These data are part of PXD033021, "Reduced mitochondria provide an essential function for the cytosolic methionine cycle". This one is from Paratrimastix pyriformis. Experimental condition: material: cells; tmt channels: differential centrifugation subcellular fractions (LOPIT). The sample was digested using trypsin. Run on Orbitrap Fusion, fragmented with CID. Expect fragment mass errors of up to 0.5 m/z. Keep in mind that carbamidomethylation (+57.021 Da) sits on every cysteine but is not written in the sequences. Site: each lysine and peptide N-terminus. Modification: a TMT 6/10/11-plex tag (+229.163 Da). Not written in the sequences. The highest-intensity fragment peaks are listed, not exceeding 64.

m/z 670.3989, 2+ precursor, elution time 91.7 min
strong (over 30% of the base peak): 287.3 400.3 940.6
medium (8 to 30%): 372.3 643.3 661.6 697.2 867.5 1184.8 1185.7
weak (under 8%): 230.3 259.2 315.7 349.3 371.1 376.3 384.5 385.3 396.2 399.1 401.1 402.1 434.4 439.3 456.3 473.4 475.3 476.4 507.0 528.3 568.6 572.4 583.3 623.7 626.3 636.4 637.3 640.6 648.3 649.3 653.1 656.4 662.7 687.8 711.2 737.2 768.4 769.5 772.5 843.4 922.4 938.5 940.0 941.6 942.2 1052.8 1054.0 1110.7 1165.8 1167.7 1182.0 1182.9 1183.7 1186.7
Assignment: GIPAEAVANLR
Conf.: near certain, 99%
Lower-ranked matches: n/a
Calculated monoisotopic mass: 1338.7822 Da
Explained intensity: 74%
Cleavages seen: 10 of 10
Source protein: Histidine ammonia-lyase (PAPYR_117, A0ABQ8UWS1)
Position in protein: 792-802
Taxon: Paratrimastix pyriformis
Measured neutral mass: 1338.783 Da
Residues whose order the peaks leave open: none
Annotated peaks:
259.2	a(1)
287.3	b(1)
372.3	a(2)
385.3	y(3)-17
400.3	b(2)
473.4	y(4)
568.6	b(4)
572.4	y(5)
643.3	y(6)
661.6	parent-18^2
697.2	b(5)
768.4	b(6)
769.5	b(6)+i
843.4	y(8)
867.5	b(7)
938.5	b(8)
940.6	y(9)
941.6	y(9)+i
1052.8	b(9)
1165.8	b(10)